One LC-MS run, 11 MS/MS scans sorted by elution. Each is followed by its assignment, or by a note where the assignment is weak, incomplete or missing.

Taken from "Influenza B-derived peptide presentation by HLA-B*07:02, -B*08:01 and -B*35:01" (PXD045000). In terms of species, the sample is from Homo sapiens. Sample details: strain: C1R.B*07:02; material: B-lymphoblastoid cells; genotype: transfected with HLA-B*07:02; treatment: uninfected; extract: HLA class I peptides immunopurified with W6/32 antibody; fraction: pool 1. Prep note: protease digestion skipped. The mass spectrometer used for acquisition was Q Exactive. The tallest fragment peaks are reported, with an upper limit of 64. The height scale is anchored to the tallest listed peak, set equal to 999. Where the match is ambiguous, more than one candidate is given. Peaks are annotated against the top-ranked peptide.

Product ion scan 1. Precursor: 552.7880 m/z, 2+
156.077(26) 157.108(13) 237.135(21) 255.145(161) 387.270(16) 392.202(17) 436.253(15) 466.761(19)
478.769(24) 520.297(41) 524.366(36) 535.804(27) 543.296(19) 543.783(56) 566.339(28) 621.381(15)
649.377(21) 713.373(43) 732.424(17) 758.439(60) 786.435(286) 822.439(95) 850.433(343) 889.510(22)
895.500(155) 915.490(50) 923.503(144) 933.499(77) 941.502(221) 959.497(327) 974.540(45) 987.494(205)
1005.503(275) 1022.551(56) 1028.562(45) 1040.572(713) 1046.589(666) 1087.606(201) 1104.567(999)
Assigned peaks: 255.15 = y2 | 392.20 = y3 | 566.34 = b5 | 713.37 = b6 | 850.43 = b7 | 987.49 = b8 | 237.14 = y2-H2O | 649.38 = b6-CH4SO | 786.44 = b7-CH4SO | 822.44 = a7 | 959.50 = a8 | 543.78 = prec-H2O++ | 1104.57 = prec
Plausible peptides:
- APRLQM(ox)HHV - 0.80
Neutral mass: 1103.561 Da

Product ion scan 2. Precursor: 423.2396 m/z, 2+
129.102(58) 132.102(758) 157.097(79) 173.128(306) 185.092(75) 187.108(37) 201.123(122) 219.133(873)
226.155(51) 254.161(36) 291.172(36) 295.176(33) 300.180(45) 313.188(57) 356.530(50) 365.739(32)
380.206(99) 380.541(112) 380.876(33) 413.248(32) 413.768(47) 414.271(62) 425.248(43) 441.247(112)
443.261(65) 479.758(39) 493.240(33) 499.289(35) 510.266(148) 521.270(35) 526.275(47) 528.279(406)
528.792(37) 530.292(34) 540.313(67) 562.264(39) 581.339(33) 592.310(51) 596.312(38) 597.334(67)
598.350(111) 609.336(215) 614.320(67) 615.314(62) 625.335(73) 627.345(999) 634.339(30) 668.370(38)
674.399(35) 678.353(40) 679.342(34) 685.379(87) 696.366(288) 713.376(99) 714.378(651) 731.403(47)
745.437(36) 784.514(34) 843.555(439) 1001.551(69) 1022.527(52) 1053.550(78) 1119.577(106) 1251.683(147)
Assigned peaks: 132.10 = y1 | 219.13 = y2 | 185.09 = b2 | 313.19 = b3 | 441.25 = b5 | 528.28 = b6 | 627.35 = b7 | 714.38 = b8 | 201.12 = y2-H2O | 295.18 = b3-H2O | 510.27 = b6-H2O | 609.34 = b7-H2O | 696.37 = b8-H2O | 157.10 = a2 | 413.25 = a5 | 187.11 = int(SV) | 226.16 = int(PK) | 540.31 = int(PKGASV)
Plausible peptides:
- SPKGASVSI - 0.95
Modified residues: none
Neutral mass: 844.465 Da

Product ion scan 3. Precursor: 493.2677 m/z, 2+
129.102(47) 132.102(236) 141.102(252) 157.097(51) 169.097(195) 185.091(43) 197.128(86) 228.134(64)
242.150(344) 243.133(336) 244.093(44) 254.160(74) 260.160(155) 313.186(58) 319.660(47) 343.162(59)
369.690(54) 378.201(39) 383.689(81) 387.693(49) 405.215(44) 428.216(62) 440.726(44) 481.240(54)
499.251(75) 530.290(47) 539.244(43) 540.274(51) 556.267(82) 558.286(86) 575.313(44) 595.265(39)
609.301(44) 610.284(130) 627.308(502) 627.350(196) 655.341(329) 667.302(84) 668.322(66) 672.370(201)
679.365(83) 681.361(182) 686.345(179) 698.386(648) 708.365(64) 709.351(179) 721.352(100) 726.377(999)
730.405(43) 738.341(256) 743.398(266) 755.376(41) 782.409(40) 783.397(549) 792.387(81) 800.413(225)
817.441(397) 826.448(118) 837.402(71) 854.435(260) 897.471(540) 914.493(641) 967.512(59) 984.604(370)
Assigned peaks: 132.10 = y1 | 260.16 = y2 | 730.41 = y6 | 817.44 = y7 | 914.49 = y8 | 169.10 = b2 | 499.25 = b5 | 627.31 = b6 | 726.38 = b7 | 854.44 = b8 | 242.15 = y2-H2O | 243.13 = y2-NH3 | 800.41 = y7-NH3 | 897.47 = y8-NH3 | 481.24 = b5-H2O | 609.30 = b6-H2O | 610.28 = b6-NH3 | 708.37 = b7-H2O | 709.35 = b7-NH3 | 837.40 = b8-NH3 | 141.10 = a2 | 228.13 = a3 | 698.39 = a7 | 157.10 = int(PS-CO) | 185.09 = int(PS) | 244.09 = int(DQ) | 313.19 = int(PSK) | 343.16 = int(DQV) | 428.22 = int(PSKD) | 655.34 = int(PSKDQV)
Plausible peptides:
- APSKDQVQL - 0.99
Modified residues: none
Neutral mass: 984.521 Da

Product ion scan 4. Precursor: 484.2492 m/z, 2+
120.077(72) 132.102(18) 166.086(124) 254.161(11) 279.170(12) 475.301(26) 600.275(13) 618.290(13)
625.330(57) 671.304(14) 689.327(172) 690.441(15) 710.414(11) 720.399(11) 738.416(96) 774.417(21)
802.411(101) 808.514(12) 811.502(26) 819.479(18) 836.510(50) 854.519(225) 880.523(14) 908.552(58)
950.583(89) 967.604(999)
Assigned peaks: 166.09 = y1 | 279.17 = y2 | 618.29 = b6 | 689.33 = b7 | 802.41 = b8 | 600.28 = b6-H2O | 625.33 = b7-CH4SO | 738.42 = b8-CH4SO | 774.42 = a8
Plausible peptides:
- KPM(ox)SASALF - 0.80
- PFASQSALF - 0.05
The fragments do not clearly separate these candidates.
Neutral mass: 966.484 Da

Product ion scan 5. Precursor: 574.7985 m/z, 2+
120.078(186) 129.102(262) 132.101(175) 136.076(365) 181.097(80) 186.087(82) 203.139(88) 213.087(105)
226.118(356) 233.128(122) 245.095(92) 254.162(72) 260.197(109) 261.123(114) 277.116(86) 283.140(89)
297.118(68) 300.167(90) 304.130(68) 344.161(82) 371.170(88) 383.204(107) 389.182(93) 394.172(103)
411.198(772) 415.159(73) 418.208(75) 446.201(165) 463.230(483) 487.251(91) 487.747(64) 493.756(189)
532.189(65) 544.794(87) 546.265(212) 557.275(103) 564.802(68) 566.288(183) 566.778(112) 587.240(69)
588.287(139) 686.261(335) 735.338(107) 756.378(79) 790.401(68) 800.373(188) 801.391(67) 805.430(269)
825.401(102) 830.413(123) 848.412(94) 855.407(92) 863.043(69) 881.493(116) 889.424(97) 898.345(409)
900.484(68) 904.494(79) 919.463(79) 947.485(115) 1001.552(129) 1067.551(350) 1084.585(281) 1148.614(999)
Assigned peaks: 132.10 = y1 | 260.20 = y2 | 805.43 = y7 | 904.49 = y8 | 1001.55 = y9 | 245.10 = b2 | 344.16 = b3 | 181.10 = b2-CH4SO | 825.40 = b8-CH4SO | 566.29 = prec-NH3++
Plausible peptides:
- M(ox)PVSELTDKL - 0.75
Neutral mass: 1147.582 Da

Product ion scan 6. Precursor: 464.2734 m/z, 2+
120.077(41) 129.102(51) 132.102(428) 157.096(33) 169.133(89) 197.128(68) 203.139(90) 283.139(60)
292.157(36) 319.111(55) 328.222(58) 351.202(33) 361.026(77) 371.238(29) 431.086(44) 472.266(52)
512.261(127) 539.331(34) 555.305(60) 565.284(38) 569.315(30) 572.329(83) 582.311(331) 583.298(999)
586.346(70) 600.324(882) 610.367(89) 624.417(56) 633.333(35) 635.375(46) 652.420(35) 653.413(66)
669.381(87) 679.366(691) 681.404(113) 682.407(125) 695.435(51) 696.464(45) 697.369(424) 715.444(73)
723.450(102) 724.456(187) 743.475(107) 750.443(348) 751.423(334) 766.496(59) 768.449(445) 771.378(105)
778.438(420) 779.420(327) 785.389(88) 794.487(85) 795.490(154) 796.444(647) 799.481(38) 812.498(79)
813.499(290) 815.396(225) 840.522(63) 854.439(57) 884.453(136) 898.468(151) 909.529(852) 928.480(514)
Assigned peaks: 132.10 = y1 | 328.22 = y3 | 799.48 = y7 | 600.32 = b5 | 796.44 = b7 | 512.26 = b4-NH3 | 582.31 = b5-H2O | 583.30 = b5-NH3 | 679.37 = b6-H2O | 778.44 = b7-H2O | 779.42 = b7-NH3 | 572.33 = a5 | 768.45 = a7 | 169.13 = int(PV-CO) | 197.13 = int(PV) | 472.27 = int(PRFA) | 569.32 = int(PRFAP)
Plausible peptides:
- QPRFAPVL - 0.85
Modified residues: none
Neutral mass: 926.532 Da

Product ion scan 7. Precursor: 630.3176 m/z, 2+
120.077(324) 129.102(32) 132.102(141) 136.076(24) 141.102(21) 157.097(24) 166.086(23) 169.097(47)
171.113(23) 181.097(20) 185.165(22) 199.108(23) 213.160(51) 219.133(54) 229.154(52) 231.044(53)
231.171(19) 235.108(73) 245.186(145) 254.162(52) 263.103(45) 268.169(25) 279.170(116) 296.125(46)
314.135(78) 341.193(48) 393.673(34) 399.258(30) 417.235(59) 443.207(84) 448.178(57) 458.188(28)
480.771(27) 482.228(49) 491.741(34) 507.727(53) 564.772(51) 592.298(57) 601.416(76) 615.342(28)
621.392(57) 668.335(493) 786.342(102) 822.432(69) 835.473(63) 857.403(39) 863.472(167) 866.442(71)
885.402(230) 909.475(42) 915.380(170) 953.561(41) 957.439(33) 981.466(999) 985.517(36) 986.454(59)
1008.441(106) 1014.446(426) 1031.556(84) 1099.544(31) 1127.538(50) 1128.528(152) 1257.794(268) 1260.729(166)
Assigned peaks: 132.10 = y1 | 279.17 = y2 | 592.30 = y5 | 341.19 = b3 | 668.34 = b6 | 866.44 = b8 | 981.47 = b9 | 1128.53 = b10 | 564.77 = b10++ | 482.23 = b9-H2O++ | 157.10 = a2 | 296.13 = int(PTD-H2O) | 314.14 = int(PTD)
Plausible peptides:
- SPRPTEPTDFL - 0.90
Modified residues: none
Neutral mass: 1258.621 Da

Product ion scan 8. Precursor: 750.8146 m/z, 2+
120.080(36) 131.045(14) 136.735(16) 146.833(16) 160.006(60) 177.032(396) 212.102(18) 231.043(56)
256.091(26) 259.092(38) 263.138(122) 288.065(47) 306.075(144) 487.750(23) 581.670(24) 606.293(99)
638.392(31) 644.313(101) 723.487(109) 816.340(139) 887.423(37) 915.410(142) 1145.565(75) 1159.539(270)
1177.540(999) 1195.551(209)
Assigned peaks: none
Plausible peptides: none found
Neutral mass: 1499.615 Da

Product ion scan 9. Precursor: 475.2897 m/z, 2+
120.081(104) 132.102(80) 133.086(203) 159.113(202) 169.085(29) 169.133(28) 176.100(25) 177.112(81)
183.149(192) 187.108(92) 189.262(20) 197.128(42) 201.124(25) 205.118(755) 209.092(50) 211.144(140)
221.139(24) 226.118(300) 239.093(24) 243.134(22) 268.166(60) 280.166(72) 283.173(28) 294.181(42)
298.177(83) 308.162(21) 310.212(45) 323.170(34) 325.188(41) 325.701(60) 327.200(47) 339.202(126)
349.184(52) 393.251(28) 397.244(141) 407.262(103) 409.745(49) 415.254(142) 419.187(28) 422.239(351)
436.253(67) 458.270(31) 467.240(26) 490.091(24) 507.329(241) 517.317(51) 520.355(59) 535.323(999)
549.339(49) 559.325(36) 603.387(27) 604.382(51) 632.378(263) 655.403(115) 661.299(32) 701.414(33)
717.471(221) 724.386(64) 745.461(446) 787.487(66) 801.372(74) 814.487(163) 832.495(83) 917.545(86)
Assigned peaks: 205.12 = y2 | 415.25 = y4 | 211.14 = b2 | 339.20 = b3 | 436.25 = b4 | 535.32 = b5 | 632.38 = b6 | 745.46 = b7 | 832.50 = b8 | 187.11 = y2-H2O | 397.24 = y4-H2O | 517.32 = b5-H2O | 814.49 = b8-H2O | 183.15 = a2 | 507.33 = a5 | 604.38 = a6 | 169.13 = int(PV-CO) | 197.13 = int(PV) | 201.12 = int(LS) | 226.12 = int(PQ) | 280.17 = int(PLS-H2O) | 294.18 = int(PVP) | 298.18 = int(PLS) | 310.21 = int(VPL) | 323.17 = int(PQP) | 325.19 = int(QPV) | 407.26 = int(PVPL) | 422.24 = int(PQPV)
Plausible peptides:
- LPQPVPLSV - 0.85
- PLQPVPLSV - 0.10
Two adjacent residues could be the other way round.
Modified residues: none
Neutral mass: 948.565 Da

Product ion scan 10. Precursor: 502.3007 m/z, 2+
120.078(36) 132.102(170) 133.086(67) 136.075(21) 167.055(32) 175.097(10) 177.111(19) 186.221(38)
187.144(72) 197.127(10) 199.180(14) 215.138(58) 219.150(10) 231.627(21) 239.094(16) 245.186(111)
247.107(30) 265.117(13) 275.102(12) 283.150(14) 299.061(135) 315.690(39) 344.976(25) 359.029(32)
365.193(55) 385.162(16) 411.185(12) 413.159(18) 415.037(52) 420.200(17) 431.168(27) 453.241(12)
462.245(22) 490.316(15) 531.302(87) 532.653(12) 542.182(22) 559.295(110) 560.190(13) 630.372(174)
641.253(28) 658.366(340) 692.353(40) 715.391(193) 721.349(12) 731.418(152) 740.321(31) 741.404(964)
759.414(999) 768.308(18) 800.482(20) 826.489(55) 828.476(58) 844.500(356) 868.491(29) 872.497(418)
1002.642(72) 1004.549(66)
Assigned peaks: 132.10 = y1 | 245.19 = y2 | 365.19 = b3 | 462.25 = b4 | 231.63 = b4++ | 559.30 = b5 | 658.37 = b6 | 759.41 = b7 | 872.50 = b8 | 741.40 = b7-H2O | 531.30 = a5 | 630.37 = a6 | 731.42 = a7 | 844.50 = a8 | 187.14 = int(TL-CO) | 197.13 = int(PV) | 215.14 = int(TL)
Plausible peptides:
- (pyro)-QPRPPVTLI - 0.95
Modified residues: cyclisation to pyroglutamate on the N-terminus
Neutral mass: 1002.587 Da

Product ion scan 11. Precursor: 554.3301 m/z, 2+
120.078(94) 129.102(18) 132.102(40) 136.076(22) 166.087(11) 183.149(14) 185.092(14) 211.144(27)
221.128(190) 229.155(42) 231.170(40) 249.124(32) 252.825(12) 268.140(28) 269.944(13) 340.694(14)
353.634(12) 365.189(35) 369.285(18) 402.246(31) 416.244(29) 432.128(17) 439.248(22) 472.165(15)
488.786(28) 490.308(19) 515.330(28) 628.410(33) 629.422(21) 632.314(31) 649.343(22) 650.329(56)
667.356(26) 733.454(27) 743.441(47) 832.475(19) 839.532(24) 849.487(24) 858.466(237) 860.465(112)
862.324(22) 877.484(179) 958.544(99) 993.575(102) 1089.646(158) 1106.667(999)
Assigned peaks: none
Plausible peptides: unknown
Neutral mass: 1106.646 Da